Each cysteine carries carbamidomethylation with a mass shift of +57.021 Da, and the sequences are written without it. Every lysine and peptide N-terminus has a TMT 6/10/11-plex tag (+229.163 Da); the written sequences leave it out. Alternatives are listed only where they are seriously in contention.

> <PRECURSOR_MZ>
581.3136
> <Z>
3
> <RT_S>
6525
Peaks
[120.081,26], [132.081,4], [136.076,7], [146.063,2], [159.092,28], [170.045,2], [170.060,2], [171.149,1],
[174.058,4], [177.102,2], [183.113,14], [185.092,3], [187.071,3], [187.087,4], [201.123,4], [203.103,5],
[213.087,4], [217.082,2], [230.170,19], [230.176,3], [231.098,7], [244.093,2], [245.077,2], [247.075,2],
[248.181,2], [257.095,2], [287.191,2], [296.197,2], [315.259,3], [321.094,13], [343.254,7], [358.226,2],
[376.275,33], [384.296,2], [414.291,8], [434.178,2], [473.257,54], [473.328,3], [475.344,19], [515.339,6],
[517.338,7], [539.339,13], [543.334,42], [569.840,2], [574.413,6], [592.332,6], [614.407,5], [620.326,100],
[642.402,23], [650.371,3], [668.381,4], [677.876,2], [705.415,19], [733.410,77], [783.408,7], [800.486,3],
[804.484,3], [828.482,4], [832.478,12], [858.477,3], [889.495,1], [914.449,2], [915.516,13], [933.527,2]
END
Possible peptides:
1. LAEVWMDEYK (confident)
Modifications: only the fixed ones
Precursor error: +1.6 ppm
Intensity explained: 32%
Bond coverage: 9 of 9
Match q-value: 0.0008
Precursor neutral mass: 1740.919 Da
Fragment annotation: {"136.076": "imm(Y)", "159.092": "imm(W)", "230.170": "cleaved tag", "315.259": "a1", "343.254": "b1", "376.275": "y1", "414.291": "b2", "515.339": "a3", "539.339": "y2", "543.334": "b3", "614.407": "a4", "642.402": "b4", "650.371": "y3-18", "668.381": "y3", "783.408": "y4", "800.486": "a5", "828.482": "b5", "914.449": "y5"}

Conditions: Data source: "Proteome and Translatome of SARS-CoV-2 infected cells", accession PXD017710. Organism of origin: Homo sapiens. The proteins were cleaved with trypsin. The instrument in this experiment was Q Exactive HF; ions were fragmented by HCD.